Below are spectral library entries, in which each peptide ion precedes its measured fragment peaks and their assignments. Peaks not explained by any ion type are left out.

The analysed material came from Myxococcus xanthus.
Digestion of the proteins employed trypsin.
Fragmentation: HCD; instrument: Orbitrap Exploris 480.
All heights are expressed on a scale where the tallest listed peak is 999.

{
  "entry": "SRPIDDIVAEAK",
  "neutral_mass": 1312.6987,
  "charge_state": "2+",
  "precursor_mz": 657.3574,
  "x": [329.182,347.193,418.229,448.747,484.267,569.306,630.385,648.341,684.334,780.398,797.411,860.437,896.479,939.530,967.518,1068.574,1070.566,1096.558,1167.588],
  "I": [311,200,293,294,246,191,135,366,504,113,537,122,618,126,616,196,477,999,644],
  "ann": ["y3-H2O","y3","y4","b8++","b9++","b5","y6","prec-H2O++","b6","b7-NH3","b7","y8","b8","a9","b9","a10","y10","b10","b11"]
}
Reliability: 99%

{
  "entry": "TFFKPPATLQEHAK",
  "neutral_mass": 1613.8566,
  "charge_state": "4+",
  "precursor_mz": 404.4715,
  "x": [266.151,267.109,270.144,276.170,297.653,298.145,306.656,311.168,338.144,355.209,363.201,364.533,367.197,373.222,394.242,395.220,407.231,413.725,449.240,456.252,466.239,480.280,484.252,488.765,497.769,505.273,520.287,524.281,537.290,546.296,594.300,595.287,601.835,608.337,610.346,612.309,621.333,725.392,771.405,789.424,826.442,897.475,994.532,1091.578],
  "I": [43,33,23,138,23,33,25,22,20,126,54,126,40,17,22,21,19,54,33,34,27,20,101,74,278,29,31,35,141,999,61,174,24,24,65,240,31,125,20,41,115,66,114,23],
  "ann": ["PPA internal","EH internal","PAT internal","FK internal","y5-H2O++","y5-NH3++","y5++","b5++","EHA internal","y3","y6++","y10+++","PPAT internal","FKP internal","KPPA internal","b7++","y11+++","y7++","y8++","y12+++","y4-H2O","PPATL internal","y4","y9-H2O++","y9++","y13+++","FFKP internal","b4","y10-H2O++","y10++","y5-H2O","y5-NH3","y11-NH3++","PPATLQ internal","y11++","y5","b5","y6","b7-H2O","b7","y7","y8","y9","y10"]
}
Reliability: 99%

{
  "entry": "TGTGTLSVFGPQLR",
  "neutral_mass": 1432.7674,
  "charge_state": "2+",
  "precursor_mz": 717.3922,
  "x": [260.125,288.205,299.136,317.146,400.182,418.193,503.282,513.265,513.316,531.280,570.336,600.304,629.357,708.385,816.471,903.503,1016.592,1117.640,1174.652],
  "I": [68,65,82,78,172,49,42,98,97,65,518,54,52,150,330,999,385,145,226],
  "ann": ["b3","y2","b4-H2O","b4","b5-H2O","b5","a6","b6-H2O","y4","b6","y5","b7-H2O","y12-H2O++","prec-H2O++","y7","y8","y9","y10","y11"]
}
Reliability: 99%

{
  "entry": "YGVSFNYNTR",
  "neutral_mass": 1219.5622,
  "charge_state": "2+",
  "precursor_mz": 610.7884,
  "x": [259.140,276.168,278.114,320.161,325.643,389.182,390.211,392.159,407.191,451.213,553.271,602.285,602.791,650.296,651.287,667.315,814.381,883.413,884.396,901.415,1000.483,1039.503,1057.507],
  "I": [16,29,17,82,16,41,72,19,21,27,157,33,34,35,23,279,336,22,32,999,98,24,280],
  "ann": ["y2-NH3","y2","NY internal","b3","y5-NH3++","b4-H2O","y3","NYN internal","b4","y7++","y4","prec-NH3++","prec-NH3++ isotope","b6-H2O","b6-NH3","y5","y6","y7-H2O","y7-NH3","y7","y8","y9-H2O","y9"]
}
Reliability: 99%

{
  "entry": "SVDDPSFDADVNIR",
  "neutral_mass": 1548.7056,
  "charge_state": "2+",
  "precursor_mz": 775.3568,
  "x": [288.203,302.134,330.127,399.151,402.246,417.161,447.187,501.314,514.219,558.279,567.282,601.250,616.342,624.793,633.248,687.377,802.404,949.473,1036.505,1115.547,1116.538,1133.559,1248.587,1363.610],
  "I": [24,119,16,25,67,124,56,146,20,42,493,21,95,49,23,211,324,256,269,36,38,999,107,237],
  "ann": ["y2","b3","VDD internal","b4-H2O","y3","b4","DPSF internal","y4","b5","y10-H2O++","y10++","b6","y5","y11++","PSFDAD internal","y6","y7","y8","y9","y10-H2O","y10-NH3","y10","y11","y12"]
}
Reliability: 99%

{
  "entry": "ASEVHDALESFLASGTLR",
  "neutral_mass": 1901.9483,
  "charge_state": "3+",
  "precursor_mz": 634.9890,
  "x": [270.109,288.119,350.206,389.254,446.271,476.727,511.233,520.239,533.304,584.773,586.330,604.341,639.280,710.316,717.429,823.400,951.516,952.450,1021.452,1039.475,1168.533,1186.553],
  "I": [66,97,39,45,270,51,136,63,602,64,61,999,60,131,435,178,87,166,253,218,225,88],
  "ann": ["b3-H2O","b3","y7-H2O++","y3","y4","b9++","b10-H2O++","b10++","y5","b11-H2O++","y6-H2O","y6","b6","b7","y7","b8","y9","b9","b10-H2O","b10","b11-H2O","b11"]
}
Reliability: 99%